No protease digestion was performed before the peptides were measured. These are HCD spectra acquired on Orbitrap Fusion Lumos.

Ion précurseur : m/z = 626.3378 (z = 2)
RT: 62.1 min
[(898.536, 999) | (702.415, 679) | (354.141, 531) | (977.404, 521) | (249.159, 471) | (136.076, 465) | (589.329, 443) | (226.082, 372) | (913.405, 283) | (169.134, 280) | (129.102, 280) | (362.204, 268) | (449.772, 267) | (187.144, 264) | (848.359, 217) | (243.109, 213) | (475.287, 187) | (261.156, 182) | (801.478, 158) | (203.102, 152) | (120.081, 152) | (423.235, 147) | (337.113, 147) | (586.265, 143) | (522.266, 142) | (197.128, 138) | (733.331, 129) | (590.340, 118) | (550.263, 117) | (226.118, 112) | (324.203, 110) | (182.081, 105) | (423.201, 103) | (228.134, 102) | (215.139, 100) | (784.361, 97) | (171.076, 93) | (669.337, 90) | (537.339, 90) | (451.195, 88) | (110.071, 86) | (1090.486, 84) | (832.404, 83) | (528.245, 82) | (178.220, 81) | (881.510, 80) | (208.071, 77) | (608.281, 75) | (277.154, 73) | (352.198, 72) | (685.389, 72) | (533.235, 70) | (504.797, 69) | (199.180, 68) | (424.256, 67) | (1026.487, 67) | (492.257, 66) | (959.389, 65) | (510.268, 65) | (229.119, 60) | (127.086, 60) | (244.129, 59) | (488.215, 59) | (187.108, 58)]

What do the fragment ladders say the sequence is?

For the precursor at m/z 626.3378 in charge state 2+, the neutral mass is 1250.661 Da.

y series, read from the C-terminus, starting from water plus a proton (19.018):
y2 261.156: +242.138 = perhaps E + L/I, or K + N (order unknown)
y3 362.204: +101.048 = T
y4 475.287: +113.083 = L/I
y5 589.329: +114.042 = N
y6 702.415: +113.086 = L/I
y7 801.478: +99.063 = V
y8 898.536: +97.058 = P
From: last y ion; to: whole peptide (MH+); difference: 353.13 = a gap, not read here

The b series is read from the N-terminus and starts from a proton (1.007):
b 226.082: +225.075 = a gap, not read here
b 354.141: +128.059 = Q
b 451.195: +97.054 = P
b 550.263: +99.068 = V

Together the steps give [225.075 Da]QPVLNLT[242.138 Da], with each open stretch written as its mass. Leu and Ile weigh the same, so both are written L.

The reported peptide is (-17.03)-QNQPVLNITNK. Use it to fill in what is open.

- (-17.03)-QN: calculated 225.075, observed 225.075
- NK: calculated 242.138, observed 242.138
Its calculated mass is 1250.662 Da, and the precursor gives 1250.661.

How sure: secure
Fragment matches: y1-18 129.102; int. PV-28 169.134; int. IT-28 187.144; int. PV 197.128; b2-18 208.071; int. IT 215.139; b2 226.082; int. QP 226.118; int. LN 228.134; int. NQ 243.109; y2-17 244.129; y2 261.156; b3-17 337.113; b3 354.141; y3 362.204; int. PVLN 424.256; y8^2+ 449.772; b4 451.195; y4 475.287; y9-18^2+ 504.797; a5 522.266; b5-17 533.235; int. PVLNI 537.339; b5 550.263; y5 589.329; y6-17 685.389; y6 702.415; y7 801.478; y8-17 881.510; y8 898.536
Apparently also in the isolation window: YLEDFYTRM(+15.99), charge 2, m/z 627.28; its peaks: b2 277.154; y3 423.201; y4 586.265; y5 733.331; y6 848.359; y7 977.404; y8 1090.486